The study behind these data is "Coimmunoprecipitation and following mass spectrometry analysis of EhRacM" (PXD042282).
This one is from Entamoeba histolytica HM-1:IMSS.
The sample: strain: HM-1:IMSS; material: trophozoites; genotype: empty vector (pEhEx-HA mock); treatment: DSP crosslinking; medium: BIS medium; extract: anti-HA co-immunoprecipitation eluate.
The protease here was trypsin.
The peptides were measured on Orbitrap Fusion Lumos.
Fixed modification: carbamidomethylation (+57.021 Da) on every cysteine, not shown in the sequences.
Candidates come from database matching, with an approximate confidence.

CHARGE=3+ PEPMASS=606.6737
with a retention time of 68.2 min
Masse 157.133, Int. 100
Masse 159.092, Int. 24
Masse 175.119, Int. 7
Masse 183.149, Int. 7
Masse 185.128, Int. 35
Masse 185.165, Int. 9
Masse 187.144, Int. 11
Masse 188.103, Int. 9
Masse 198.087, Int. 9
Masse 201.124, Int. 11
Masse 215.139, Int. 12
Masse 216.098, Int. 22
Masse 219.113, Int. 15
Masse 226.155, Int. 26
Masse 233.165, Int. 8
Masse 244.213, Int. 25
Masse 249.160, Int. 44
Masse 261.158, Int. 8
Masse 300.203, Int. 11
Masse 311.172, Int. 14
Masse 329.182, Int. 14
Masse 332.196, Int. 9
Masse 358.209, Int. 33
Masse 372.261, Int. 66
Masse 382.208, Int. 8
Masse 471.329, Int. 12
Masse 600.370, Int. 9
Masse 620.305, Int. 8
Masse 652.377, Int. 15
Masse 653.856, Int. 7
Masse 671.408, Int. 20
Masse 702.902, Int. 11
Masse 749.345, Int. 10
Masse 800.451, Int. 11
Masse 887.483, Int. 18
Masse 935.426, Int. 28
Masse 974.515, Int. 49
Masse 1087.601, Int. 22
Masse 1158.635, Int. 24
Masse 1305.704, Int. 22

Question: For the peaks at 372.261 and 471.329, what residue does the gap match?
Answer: A gap of 99.068 fits valine (V), residue mass 99.068.

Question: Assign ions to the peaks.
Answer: 372.261 -> y(3) +PKK, 471.329 -> y(4) +V, 600.370 -> y(5) +E, 671.408 -> y(6) +A, 800.451 -> y(7) +E, 887.483 -> y(8) +S, 974.515 -> y(9) +S, 1087.601 -> y(10) +L, 1158.635 -> y(11) +A, 1305.704 -> y(12) +F, 185.128 -> b(2) +AL, 382.208 -> b(4)-H2O, 157.133 -> a(2), 187.144 -> internal-TL-CO, 188.103 -> internal-NT-CO, 198.087 -> internal-NT-H2O, 201.124 -> internal-LS, 215.139 -> internal-TL, 216.098 -> internal-NT, 219.113 -> internal-FA, 226.155 -> internal-PK, 233.165 -> internal-LF-CO, 261.158 -> internal-LF, 311.172 -> internal-LNT-H2O, 329.182 -> internal-LNT, 332.196 -> internal-LFA

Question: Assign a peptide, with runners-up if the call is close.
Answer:
1) ALNTLFALSSEAEVPKK [firm]

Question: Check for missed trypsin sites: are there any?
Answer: The count is 1, after K16.

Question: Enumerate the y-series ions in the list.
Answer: y3, y4, y5, y6, y7, y8, y9, y10, y11 and y12.

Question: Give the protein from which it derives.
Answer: Uncharacterized protein (EHI_068510, C4LU42), residues 526 to 542.

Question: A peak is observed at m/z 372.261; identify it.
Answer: m/z 372.261 represents y(3), namely the last 3 residues (PKK), charge 1+.